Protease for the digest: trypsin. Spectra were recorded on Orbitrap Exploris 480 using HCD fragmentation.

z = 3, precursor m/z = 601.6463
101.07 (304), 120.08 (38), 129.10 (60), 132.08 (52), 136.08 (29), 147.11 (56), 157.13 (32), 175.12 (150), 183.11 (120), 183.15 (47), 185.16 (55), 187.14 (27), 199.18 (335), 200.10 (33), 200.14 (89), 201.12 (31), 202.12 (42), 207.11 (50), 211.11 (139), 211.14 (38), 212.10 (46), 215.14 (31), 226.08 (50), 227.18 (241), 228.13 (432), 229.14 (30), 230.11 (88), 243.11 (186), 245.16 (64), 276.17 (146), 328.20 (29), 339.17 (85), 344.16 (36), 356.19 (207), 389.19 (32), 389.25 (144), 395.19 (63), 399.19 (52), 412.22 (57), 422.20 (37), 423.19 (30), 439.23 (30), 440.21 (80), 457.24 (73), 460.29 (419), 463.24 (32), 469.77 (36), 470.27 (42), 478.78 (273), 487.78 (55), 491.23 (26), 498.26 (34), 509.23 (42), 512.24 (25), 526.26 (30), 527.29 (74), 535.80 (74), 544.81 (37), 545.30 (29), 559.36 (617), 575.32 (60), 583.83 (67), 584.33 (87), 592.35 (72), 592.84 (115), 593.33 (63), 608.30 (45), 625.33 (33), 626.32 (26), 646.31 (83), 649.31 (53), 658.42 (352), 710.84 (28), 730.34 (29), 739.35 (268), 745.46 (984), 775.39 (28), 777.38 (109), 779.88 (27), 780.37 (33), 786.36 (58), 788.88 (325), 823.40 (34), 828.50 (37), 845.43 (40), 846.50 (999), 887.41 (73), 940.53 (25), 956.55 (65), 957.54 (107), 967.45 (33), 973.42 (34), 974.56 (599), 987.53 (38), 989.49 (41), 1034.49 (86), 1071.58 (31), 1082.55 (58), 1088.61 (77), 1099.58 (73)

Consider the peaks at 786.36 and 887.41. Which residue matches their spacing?
Gap: 101.05 | Match: threonine (T) | Residue mass: 101.05

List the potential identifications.
LLVGESGIFTHADC[Carbamidomethyl]KR
Confidence: 99%
Runners-up: none

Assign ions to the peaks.
199.18 (a(2)) | 788.88 (y(14)²⁺) | 739.35 (y(13)²⁺) | 227.18 (b(2)) | 175.12 (y(1)) | 1034.49 (y(8)) | 646.31 (y(11)²⁺) | 887.41 (y(7)) | 786.36 (y(6)) | 649.31 (y(5)) | 509.23 (y(8)-NH3²⁺) | 845.43 (y(15)²⁺) | 120.08 (immonium F) | 780.37 (y(14)-NH3²⁺) | 463.24 (y(3)) | 730.34 (y(13)-H2O²⁺) | 710.84 (y(12)²⁺) | 779.88 (y(14)-H2O²⁺)
Looks chimeric with: LNQTSVVALTR, 2+, precursor 601.35. Ions: 228.13 (b(2)) | 276.17 (y(2)) | 356.19 (b(3)) | 389.25 (y(3)) | 457.24 (b(4)) | 460.29 (y(4)) | 559.36 (y(5)) | 658.42 (y(6)) | 745.46 (y(7)) | 846.50 (y(8)) | 974.56 (y(9)) | 1088.61 (y(10))